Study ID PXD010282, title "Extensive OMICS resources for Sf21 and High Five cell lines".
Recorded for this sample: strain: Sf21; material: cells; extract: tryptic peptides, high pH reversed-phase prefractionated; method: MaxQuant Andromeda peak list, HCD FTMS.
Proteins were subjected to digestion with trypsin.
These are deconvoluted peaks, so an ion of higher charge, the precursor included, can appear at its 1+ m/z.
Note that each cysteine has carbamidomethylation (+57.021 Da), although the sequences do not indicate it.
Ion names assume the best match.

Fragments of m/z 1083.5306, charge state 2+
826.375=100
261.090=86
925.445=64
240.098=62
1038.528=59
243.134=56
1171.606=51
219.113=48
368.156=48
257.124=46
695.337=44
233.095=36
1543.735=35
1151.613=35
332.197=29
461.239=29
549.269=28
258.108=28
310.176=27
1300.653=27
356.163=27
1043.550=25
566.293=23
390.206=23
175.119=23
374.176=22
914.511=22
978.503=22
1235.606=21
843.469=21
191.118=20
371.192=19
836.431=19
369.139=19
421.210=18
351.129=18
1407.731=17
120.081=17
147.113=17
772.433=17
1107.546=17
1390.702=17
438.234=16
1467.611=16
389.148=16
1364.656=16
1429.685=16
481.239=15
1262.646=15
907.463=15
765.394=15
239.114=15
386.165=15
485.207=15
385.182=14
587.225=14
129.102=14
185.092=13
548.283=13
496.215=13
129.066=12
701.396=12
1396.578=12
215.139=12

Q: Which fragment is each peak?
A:
147.11 → y(1) +K
310.18 → y(2) +Y
438.23 → y(3) +Q
566.29 → y(4) +Q
695.34 → y(5) +E
826.38 → y(6) +M
925.45 → y(7) +V
1038.53 → y(8) +L
1151.61 → y(9) +L
1407.73 → y(11) +QQ
261.09 → b(2) +EM
374.18 → b(3) +I
129.10 → y(1)-H2O
421.21 → y(3)-NH3
548.28 → y(4)-H2O
549.27 → y(4)-NH3
1262.65 → y(10)-NH3
1390.70 → y(11)-NH3
356.16 → b(3)-H2O
485.21 → b(4)-H2O
233.10 → a(2)
368.16 → internal EQQ-H2O
371.19 → internal IEQ
385.18 → internal QQQ
386.17 → internal EQQ
389.15 → internal MEQ

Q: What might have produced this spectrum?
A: EMIEQQQQLLVMEQQYK
Estimated probability: 0.99

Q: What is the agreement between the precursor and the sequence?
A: Calculated m/z 1083.5321 implies an error of -1.4 ppm.